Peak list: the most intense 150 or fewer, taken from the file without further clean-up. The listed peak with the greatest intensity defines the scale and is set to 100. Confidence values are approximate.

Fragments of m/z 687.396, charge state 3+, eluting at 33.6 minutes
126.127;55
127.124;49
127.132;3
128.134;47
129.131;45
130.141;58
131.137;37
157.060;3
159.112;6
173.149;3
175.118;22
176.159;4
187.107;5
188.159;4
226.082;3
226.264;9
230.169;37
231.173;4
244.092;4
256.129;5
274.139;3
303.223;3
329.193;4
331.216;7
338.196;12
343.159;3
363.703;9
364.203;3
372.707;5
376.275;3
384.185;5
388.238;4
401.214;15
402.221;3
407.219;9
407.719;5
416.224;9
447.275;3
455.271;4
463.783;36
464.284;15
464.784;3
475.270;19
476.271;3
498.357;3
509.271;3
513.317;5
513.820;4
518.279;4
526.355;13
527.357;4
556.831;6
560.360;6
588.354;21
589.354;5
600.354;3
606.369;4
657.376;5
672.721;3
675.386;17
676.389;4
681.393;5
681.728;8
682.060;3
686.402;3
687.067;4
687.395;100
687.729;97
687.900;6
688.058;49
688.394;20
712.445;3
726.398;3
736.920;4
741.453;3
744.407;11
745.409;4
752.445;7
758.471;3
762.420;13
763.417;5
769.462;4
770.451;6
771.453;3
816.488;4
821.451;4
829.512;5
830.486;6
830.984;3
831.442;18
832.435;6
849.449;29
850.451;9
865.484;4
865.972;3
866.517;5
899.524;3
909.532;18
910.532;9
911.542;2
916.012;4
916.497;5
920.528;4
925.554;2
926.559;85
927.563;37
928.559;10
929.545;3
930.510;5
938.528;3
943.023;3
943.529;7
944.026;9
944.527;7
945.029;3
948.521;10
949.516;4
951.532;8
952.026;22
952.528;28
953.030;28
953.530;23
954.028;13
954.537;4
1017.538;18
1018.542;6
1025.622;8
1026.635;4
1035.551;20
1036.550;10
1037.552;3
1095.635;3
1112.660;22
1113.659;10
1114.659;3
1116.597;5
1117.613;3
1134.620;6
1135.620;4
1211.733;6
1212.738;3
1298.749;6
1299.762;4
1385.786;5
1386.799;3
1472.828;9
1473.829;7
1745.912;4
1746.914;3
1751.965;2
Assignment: [TMT6plex]-TGSISSSVSVPAK[TMT6plex]PER [high]
Mods: a TMT 6/10/11-plex tag on the N-terminus and a TMT 6/10/11-plex tag on K13 | Formula: C83[13C]8H156N22[15N]2O29 | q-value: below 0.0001 | Protein match: Zinc finger CCCH domain-containing protein 14 (ZC3H14, Q6PJT7) | Position in protein: 325-340 | Protein's organism: Homo sapiens | Neutral mass: 2059.166 Da | Order not fixed by the main ion series: P14-E15
Assignments: p+++ (687.395); p+++ M+1 (687.729); y6 (926.559); tag reporter (130.141); tag reporter (126.127); p+++ M+2 (688.058); tag reporter (127.124); tag reporter (128.134); tag reporter (129.131); cleaved tag (230.169); y6 M+1 (927.563); tag reporter (131.137); y6++ (463.783); b7 (849.449); y8 (1112.660); y1 (175.118); b4 (588.354); p+++ M+3 (688.394); b9 (1035.551); b3 (475.270); b7-H2O (831.442); b9-H2O (1017.538); y6-NH3 (909.532); b5 (675.386); y3 (401.214); y6++ M+1 (464.284); b6 (762.420); int(PAK[TMT6plex]) (526.355); b6-H2O (744.407); b8 (948.521); b9 M+1 (1036.550); y8 M+1 (1113.659); y6 M+2 (928.559); y6-NH3 M+1 (910.532); b15++ M+1 (944.026); b7 M+1 (850.451); y12 (1472.828); y7 (1025.622); p-H2O+++ M+1 (681.728); int(PAK[TMT6plex]PE) (752.445); b15++ M+2 (944.527); b1 (331.216); b15++ (943.529); y12 M+1 (1473.829); b9-H2O M+1 (1018.542); a4 (560.360); b10 (1134.620); y8++ (556.831); y9 (1211.733); int(SV-CO) (159.112); b13++ (830.486); y10 (1298.749); b4 M+1 (589.354); y7++ (513.317); y5 (829.512); b6 M+1 (763.417); b10-H2O (1116.597); y11 (1385.786); int(SV) (187.107); y3-NH3 (384.185); int(SSV-H2O) (256.129); b8-H2O (930.510); b5-H2O (657.376); p-H2O+++ (681.393); b8 M+1 (949.516); a7 (821.451); y12++ (736.920); y10 M+1 (1299.762); b2 (388.238); b6-H2O M+1 (745.409); b5 M+1 (676.389); y15++ (865.484); a8 (920.528); y6-NH3++ (455.271); y7++ M+1 (513.820); int(PAK[TMT6plex]) M+1 (527.357); b10 M+1 (1135.620); y9++ (606.369); cleaved tag M+1 (231.173); y8 M+2 (1114.659); y6++ M+2 (464.784); y3 M+1 (402.221); y8-NH3 (1095.635); a1 (303.223); b13++ M+1 (830.984); b15++ M+3 (945.029); y4 (758.471); b9 M+2 (1037.552); y11 M+1 (1386.799); a3 (447.275); p-H2O+++ M+2 (682.060); tag reporter (127.132); y9 M+1 (1212.738); int(SSV) (274.139); b3 M+1 (476.271); y6-NH3 M+2 (911.542)

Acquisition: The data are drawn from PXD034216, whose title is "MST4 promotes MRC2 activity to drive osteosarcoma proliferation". Sample from Homo sapiens. Sample details: strain: SaOS-2; material: osteosarcoma cells; tmt mix: MST4 overexpression and empty vector control, three replicates each. The digestion used trypsin. The measurements used Orbitrap Fusion as the mass spectrometer and HCD for fragmentation.